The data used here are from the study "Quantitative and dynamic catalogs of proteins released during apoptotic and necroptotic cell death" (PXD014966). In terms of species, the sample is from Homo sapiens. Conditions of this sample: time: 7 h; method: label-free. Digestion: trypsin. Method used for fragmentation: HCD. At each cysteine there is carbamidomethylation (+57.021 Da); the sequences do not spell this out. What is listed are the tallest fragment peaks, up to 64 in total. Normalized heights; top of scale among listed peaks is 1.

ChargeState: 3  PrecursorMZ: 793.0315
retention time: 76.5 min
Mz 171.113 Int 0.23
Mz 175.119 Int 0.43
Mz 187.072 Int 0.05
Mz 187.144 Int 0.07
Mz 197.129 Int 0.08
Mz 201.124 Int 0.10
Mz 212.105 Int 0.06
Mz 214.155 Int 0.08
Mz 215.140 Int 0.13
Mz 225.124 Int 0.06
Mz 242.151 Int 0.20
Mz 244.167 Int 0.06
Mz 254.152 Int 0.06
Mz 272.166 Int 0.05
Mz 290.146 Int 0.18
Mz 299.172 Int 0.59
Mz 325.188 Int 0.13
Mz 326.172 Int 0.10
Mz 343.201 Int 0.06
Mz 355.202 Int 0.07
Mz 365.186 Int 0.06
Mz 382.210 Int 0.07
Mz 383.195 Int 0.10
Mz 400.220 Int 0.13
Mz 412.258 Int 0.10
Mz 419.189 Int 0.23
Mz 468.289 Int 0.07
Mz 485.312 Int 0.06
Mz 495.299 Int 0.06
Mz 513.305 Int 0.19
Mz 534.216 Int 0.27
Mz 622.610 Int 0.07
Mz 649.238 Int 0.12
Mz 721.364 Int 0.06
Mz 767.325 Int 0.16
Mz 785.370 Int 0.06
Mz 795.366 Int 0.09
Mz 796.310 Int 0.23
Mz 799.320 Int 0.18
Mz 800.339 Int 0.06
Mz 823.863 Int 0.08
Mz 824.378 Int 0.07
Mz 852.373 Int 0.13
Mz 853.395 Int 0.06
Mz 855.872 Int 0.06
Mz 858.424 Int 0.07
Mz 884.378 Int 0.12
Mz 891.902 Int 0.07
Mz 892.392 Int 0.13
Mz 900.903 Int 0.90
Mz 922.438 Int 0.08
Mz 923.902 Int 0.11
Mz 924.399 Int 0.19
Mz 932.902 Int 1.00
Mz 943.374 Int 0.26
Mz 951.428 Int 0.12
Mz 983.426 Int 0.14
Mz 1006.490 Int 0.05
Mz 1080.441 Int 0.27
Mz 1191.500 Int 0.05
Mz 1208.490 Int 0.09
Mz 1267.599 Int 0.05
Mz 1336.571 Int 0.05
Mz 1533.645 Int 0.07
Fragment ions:
  175.119 y1 +R
  290.146 y2 +D
  419.189 y3 +E
  534.216 y4 +D
  649.238 y5 +D
  796.310 y6 +F
  943.374 y7 +F
  1080.441 y8 +H
  1208.490 y9 +Q
  1336.571 y10 +Q
  799.320 y13++ +GGM(ox)
  855.872 y14++ +I
  884.378 y15++ +G
  932.902 y16++ +P
  983.426 y17++ +T
  171.113 b2 +GL
  299.172 b3 +Q
  412.258 b4 +L
  513.305 b5 +T
  922.438 b17++
  1533.645 y13-CH4SO
  767.325 y13-CH4SO++
  823.863 y14-CH4SO++
  852.373 y15-CH4SO++
  900.903 y16-CH4SO++
  923.902 y16-H2O++
  924.399 y16-NH3++
  951.428 y17-CH4SO++
  495.299 b5-H2O
  485.312 a5
  187.144 internal LT-CO
  197.129 internal LT-H2O
  214.155 internal LQ-CO
  215.140 internal LT
  242.151 internal LQ
  325.188 internal PGIG
  343.201 internal QLT
  382.210 internal PGIGG
Peptide: GLQLTPGIGGM(ox)QQHFFDDEDR
Confidence: 0.99
Runners-up: none
Chemical formula: C102H153N29O35S | Theoretical neutral mass: 2376.0805 Da | Mass error: -3.3 ppm | Intensity explained: 80% | From protein: Nucleoprotein TPR (TPR, P12270) | Protein positions: 2112-2132 | Taxon: Homo sapiens | Order taken from the database: G1-L2, G9-M11